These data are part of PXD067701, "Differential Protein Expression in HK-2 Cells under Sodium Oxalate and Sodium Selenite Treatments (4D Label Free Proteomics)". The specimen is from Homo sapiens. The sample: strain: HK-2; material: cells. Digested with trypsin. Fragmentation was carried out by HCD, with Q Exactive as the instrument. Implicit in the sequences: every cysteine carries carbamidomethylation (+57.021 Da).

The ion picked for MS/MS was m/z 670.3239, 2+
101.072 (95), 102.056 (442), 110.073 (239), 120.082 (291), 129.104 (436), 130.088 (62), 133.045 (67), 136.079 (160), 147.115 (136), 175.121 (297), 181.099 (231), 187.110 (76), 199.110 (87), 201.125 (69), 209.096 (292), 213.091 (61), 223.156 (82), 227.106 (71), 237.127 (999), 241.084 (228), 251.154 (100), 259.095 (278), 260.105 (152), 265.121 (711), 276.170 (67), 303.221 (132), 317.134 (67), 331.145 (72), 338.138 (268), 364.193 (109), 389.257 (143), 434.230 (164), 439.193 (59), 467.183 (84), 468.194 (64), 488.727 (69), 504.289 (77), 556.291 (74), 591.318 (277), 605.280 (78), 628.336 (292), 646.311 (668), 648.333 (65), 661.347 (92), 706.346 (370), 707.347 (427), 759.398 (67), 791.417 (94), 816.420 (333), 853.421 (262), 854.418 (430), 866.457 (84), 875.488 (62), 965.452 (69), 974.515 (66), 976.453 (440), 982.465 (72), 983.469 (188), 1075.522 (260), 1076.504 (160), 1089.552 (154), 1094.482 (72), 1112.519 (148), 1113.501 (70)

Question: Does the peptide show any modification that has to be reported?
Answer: No reportable modification.

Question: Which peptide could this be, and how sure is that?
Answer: {"TYVCGLPDGTEK": "very high, 99%"}

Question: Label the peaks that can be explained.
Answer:
imm E: 102.056
y1-H2O: 129.104
y1-NH3: 130.088
imm C(cam): 133.045
imm Y: 136.079
y1: 147.115
a2: 237.127
b2: 265.121
int VCG: 317.134
int CGL: 331.145
b3: 364.193
y4: 434.230
y9^2+: 488.727
y6: 646.311
y7: 759.398
y8: 816.420
y9: 976.453
y10: 1075.522

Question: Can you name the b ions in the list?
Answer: b2 and b3.

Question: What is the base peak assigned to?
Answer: Ion: a2. m/z: 237.127. Corresponds to the first 2 residues (TY), charge 1+, minus CO.